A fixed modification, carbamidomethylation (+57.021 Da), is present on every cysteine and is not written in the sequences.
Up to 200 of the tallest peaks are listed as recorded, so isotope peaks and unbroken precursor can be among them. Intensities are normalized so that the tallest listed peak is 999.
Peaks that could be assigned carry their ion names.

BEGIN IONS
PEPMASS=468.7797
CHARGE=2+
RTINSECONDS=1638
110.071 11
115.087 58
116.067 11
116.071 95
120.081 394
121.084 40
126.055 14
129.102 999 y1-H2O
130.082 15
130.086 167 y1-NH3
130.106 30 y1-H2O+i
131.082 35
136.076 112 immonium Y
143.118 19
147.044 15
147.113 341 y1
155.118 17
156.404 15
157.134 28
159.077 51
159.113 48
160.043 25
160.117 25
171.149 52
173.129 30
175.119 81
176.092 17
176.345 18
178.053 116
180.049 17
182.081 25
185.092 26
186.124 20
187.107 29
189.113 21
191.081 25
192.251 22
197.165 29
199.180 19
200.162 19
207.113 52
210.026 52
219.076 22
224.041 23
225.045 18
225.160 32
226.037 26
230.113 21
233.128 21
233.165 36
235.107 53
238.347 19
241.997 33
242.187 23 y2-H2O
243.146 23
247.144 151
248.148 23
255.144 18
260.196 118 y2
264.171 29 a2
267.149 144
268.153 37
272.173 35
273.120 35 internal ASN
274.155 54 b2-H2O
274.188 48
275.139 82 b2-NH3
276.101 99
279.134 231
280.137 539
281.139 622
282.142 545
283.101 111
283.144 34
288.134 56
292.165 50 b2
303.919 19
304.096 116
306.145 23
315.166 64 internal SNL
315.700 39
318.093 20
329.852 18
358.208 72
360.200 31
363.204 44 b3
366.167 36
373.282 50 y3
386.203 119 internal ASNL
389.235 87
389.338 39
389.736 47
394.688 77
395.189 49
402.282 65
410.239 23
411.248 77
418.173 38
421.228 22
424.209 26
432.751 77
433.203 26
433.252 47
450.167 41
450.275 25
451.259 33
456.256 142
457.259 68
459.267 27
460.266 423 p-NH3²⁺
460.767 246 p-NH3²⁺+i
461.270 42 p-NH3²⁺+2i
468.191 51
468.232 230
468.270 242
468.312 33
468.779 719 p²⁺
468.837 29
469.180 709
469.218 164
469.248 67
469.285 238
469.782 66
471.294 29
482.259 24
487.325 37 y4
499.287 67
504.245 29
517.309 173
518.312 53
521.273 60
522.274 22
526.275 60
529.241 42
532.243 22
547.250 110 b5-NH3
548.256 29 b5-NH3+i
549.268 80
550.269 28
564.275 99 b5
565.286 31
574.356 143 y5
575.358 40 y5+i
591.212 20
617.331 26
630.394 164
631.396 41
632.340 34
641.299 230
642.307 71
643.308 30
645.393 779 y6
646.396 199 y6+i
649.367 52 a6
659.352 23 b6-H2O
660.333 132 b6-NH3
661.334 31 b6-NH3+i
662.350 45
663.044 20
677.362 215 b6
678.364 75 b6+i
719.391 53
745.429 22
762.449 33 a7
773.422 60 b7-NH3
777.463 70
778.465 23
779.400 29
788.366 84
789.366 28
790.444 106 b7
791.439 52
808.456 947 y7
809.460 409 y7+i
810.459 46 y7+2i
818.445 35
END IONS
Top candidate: KYASNLLK (prob. 0.99)
Molecular formula: C43H73N11O12; Share of listed intensity explained: 43%; Organism: Homo sapiens; Neutral mass: 935.545 Da

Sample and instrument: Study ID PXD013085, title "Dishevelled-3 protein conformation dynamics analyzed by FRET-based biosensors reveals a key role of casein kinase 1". The sample derives from Homo sapiens. Recorded for this sample: strain: HEK293; material: immunoprecipitated FLAG-DVL3 gel band from cells; genotype: FLAG-DVL3 overexpression; extract: in-gel trypsin/chymotrypsin digest, unenriched; method: nanoLC-MS/MS DDA HCD, 65 min gradient. Peptides were produced with trypsin as the protease. The data were collected using HCD fragmentation.